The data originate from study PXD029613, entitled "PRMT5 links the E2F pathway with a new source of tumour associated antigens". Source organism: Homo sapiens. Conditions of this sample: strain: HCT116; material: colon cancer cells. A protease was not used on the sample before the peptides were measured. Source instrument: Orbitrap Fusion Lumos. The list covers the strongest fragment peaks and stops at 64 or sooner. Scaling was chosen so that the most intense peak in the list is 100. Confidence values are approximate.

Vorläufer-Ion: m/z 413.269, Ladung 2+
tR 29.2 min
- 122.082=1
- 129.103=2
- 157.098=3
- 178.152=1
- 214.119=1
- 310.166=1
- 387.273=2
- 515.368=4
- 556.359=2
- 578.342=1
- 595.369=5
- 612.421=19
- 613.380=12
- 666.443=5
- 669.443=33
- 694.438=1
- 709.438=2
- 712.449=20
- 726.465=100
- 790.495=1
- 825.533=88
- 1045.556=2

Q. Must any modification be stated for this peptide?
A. No, none to report.

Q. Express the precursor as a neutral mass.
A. The neutral mass is 824.523 Da, from (m/z − 1.00728) × 2.

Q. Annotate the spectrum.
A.
a2 129.103
b2 157.098
b3 214.119
y3 387.273
y4 515.368
b6-NH3 578.342
b6 595.369
y5 612.421
a7 666.443
y6 669.443
b7 694.438
y7-NH3 709.438
y7 726.465
prec 825.533

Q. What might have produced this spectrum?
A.
1. VGGPKRVL: 0.99